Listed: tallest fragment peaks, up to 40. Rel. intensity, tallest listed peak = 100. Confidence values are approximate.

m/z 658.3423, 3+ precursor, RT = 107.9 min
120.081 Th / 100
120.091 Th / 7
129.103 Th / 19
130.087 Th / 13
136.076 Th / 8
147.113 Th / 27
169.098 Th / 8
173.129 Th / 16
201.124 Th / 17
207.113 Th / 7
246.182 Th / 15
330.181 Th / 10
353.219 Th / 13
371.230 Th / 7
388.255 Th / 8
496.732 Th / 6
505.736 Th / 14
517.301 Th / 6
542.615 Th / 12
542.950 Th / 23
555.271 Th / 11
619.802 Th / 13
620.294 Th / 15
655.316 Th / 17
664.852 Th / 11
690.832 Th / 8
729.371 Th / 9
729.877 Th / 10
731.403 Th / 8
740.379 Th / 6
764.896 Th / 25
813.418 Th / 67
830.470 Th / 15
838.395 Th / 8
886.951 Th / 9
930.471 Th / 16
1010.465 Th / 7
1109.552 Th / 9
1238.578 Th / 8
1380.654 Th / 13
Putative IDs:
#1 ISFPAEFH(+57.02)AQTAVEAAVK | 65%
Ion assignments:
120.081 Th / 100 <immonium F>
120.091 Th / 7 <?>
129.103 Th / 19 <y1-H2O>
130.087 Th / 13 <y1-NH3>
136.076 Th / 8 <?>
147.113 Th / 27 <y1>
169.098 Th / 8 <int(PA)>
173.129 Th / 16 <a2>
201.124 Th / 17 <b2>
207.113 Th / 7 <?>
246.182 Th / 15 <y2>
330.181 Th / 10 <b3-H2O>
353.219 Th / 13 <?>
371.230 Th / 7 <y4-NH3>
388.255 Th / 8 <y4>
496.732 Th / 6 <?>
505.736 Th / 14 <?>
517.301 Th / 6 <y5>
542.615 Th / 12 <y15 3+>
542.950 Th / 23 <y15 3+ 13C>
555.271 Th / 11 <?>
619.802 Th / 13 <?>
620.294 Th / 15 <?>
655.316 Th / 17 <?>
664.852 Th / 11 <y12 2+>
690.832 Th / 8 <?>
729.371 Th / 9 <y13 2+>
729.877 Th / 10 <y13 2+ 13C>
731.403 Th / 8 <?>
740.379 Th / 6 <?>
764.896 Th / 25 <y14 2+>
813.418 Th / 67 <y15 2+>
830.470 Th / 15 <?>
838.395 Th / 8 <?>
886.951 Th / 9 <y16 2+>
930.471 Th / 16 <y17 2+>
1010.465 Th / 7 <?>
1109.552 Th / 9 <?>
1238.578 Th / 8 <?>
1380.654 Th / 13 <?>

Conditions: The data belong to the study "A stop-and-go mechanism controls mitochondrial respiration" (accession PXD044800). The material is from Saccharomyces cerevisiae. Sample details: material: mitochondria. The digesting enzyme was trypsin. Instrument of acquisition: Orbitrap Exploris 480.